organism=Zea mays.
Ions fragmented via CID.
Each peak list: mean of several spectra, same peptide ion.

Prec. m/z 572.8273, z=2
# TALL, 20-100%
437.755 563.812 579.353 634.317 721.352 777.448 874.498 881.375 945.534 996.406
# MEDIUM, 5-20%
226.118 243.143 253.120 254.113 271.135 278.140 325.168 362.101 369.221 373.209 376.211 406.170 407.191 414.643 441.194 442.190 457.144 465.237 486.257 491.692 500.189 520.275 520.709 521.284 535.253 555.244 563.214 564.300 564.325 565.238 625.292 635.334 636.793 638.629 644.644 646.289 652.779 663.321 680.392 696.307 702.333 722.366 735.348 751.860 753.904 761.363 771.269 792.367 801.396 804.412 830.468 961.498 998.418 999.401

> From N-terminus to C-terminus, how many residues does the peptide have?
Residue count: 11.

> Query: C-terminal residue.
Residue: arginine (R).

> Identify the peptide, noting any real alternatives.
1) QAAPPTPLPPR [confident, 99%]

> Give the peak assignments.
- a3, 243.143
- b3-H2O, 253.120
- b3-NH3, 254.113
- b3, 271.135
- y3, 369.221
- y8++, 437.755
- b5, 465.237
- precursor-H2O++, 563.812
- precursor-NH3++, 564.300
- y5, 579.353
- y6, 680.392
- y7, 777.448
- y8, 874.498
- y9, 945.534

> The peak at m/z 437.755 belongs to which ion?
Ion y8++ is the peak at m/z 437.755: the last 8 residues (PPTPLPPR), charge 2+.